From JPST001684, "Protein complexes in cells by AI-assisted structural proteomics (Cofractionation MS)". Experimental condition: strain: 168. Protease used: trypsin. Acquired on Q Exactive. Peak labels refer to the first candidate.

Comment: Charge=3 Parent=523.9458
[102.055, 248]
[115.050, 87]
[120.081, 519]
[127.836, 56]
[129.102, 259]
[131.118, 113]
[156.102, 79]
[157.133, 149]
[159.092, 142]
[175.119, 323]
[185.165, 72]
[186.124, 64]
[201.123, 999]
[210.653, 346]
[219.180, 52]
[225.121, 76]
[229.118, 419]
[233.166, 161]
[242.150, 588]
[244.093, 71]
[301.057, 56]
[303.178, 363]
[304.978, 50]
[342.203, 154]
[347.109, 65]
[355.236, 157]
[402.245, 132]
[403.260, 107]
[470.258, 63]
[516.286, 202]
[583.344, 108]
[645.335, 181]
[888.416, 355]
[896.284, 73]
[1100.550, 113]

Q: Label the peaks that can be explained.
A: y1 (175.119) | y2 (303.178) | y3 (402.245) | y4 (516.286) | y5 (645.335) | y8 (888.416) | y10 (1100.550) | b2 (229.118) | b3 (342.203) | b4 (470.258) | b5 (583.344) | a2 (201.123) | int GG (115.050) | int LQ (242.150) | int EN (244.093) | int ILQ (355.236) | Imm-E (102.055)

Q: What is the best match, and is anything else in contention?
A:
#1 DILQLVGGEENVQR (0.99)

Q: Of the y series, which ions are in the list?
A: y1, y2, y3, y4, y5, y8 and y10.

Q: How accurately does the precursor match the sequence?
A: Referenced to the computed m/z of 523.9459, the error is -0.2 ppm.

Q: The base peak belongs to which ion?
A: At m/z 201.123: a2, corresponding to the first 2 residues (DI), charge 1+, minus CO.